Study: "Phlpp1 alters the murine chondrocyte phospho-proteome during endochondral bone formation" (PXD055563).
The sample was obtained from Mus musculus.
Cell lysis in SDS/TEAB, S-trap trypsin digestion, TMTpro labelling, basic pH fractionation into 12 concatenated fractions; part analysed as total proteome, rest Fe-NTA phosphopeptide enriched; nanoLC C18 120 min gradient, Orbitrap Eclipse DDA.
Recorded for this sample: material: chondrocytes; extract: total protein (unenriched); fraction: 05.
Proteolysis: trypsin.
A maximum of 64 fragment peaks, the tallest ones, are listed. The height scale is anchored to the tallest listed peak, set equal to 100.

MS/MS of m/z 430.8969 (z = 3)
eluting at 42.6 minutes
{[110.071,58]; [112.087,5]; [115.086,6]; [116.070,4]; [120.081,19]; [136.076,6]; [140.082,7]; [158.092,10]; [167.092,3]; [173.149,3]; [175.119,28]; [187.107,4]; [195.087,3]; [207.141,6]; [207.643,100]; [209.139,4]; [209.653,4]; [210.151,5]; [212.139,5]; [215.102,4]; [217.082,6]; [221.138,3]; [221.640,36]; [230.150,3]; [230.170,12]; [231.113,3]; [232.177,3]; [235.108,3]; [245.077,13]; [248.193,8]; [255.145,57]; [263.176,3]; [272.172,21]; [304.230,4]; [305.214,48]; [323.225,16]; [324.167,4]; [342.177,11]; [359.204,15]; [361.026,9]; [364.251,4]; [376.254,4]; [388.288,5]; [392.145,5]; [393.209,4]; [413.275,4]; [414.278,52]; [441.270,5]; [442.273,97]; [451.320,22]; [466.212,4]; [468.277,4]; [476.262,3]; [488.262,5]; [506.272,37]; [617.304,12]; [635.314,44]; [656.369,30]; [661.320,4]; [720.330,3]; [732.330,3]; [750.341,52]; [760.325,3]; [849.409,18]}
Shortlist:
- (tmtpro)-HVDEFSPR, 0.99
Modifications: a TMTpro tag on the N-terminus; Chemical formula: C51[13C]7H88N14[15N]2O17; Theoretical neutral mass: 1289.6689 Da; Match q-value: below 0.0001; Source protein: DNA replication licensing factor MCM6 (Mcm6, P97311); Protein positions: 408-415; Protein's organism: Mus musculus; Observed mass: 1289.669 Da; Residues whose order the peaks leave open: none
Annotated peaks:
| m/z | ion |
|---|---|
| 110.071 | H immonium |
| 112.087 | R-NH3 immonium |
| 120.081 | F immonium |
| 158.092 | y1-NH3 |
| 175.119 | y1 |
| 187.107 | int(VD-CO) |
| 215.102 | int(VD) |
| 217.082 | int(DE-CO) |
| 221.640 | b1++ |
| 235.108 | int(FS) |
| 245.077 | int(DE) |
| 255.145 | y2-NH3 |
| 272.172 | y2 |
| 305.214 | cleaved tag |
| 342.177 | y3-NH3 |
| 359.204 | y3 |
| 392.145 | int(DEF) |
| 393.209 | b4++ |
| 414.278 | a1 |
| 442.273 | b1 |
| 488.262 | y4-H2O |
| 506.272 | y4 |
| 617.304 | y5-H2O |
| 635.314 | y5 |
| 656.369 | b3 |
| 732.330 | y6-H2O |
| 750.341 | y6 |
| 849.409 | y7 |